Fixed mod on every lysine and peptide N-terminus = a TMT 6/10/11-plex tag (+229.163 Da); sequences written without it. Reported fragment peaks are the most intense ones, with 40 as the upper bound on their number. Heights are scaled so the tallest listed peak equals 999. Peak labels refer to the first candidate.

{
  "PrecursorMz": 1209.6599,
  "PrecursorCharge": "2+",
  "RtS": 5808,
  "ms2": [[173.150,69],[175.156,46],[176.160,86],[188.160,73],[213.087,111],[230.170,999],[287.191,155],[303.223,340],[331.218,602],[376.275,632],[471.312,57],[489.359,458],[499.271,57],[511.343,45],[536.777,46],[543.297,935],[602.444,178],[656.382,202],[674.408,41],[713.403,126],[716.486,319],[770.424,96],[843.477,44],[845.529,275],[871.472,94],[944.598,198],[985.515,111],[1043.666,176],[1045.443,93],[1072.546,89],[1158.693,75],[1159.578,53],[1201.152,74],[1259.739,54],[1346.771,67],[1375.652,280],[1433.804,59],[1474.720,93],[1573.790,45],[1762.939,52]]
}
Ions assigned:
230.170 whole tag
543.297 b3
376.275 y1
331.218 b1
489.359 y2
303.223 a1
716.486 y4
1375.652 b12
845.529 y5
656.382 b4
944.598 y6
602.444 y3
1043.666 y7
713.403 b5
985.515 b8
213.087 int(PD)
770.424 b6
871.472 b7
1474.720 b13
1072.546 b9
1158.693 y8
1201.152 precursor-NH3 2+
1346.771 y10
1433.804 y11
1259.739 y9
1159.578 b10
1762.939 y15
1573.790 b14
843.477 a7
Top candidate: TPDIGGTNSSTDVVENILK
Conf.: very high, 99%
Alternatives: n/a
Elemental formula: C98[13C]8H178N24[15N]2O37; Error: -0.1 ppm; Matched intensity: 90%; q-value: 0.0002; Protein: Isocitrate dehydrogenase (NAD(+)) 3 non-catalytic subunit gamma, isoform A (Idh3g, Q8MT18); Location: 366-384; Measured neutral mass: 2417.305 Da

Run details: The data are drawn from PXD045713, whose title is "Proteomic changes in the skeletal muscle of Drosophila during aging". The specimen is from Drosophila melanogaster. Experimental condition: run type: fraction series; strain: w1118; material: thorax (skeletal muscle), male; mixed conditions: age 1 week and 8 weeks; fraction: 15. enzyme=trypsin. How were the spectra acquired? On Orbitrap Fusion, using HCD.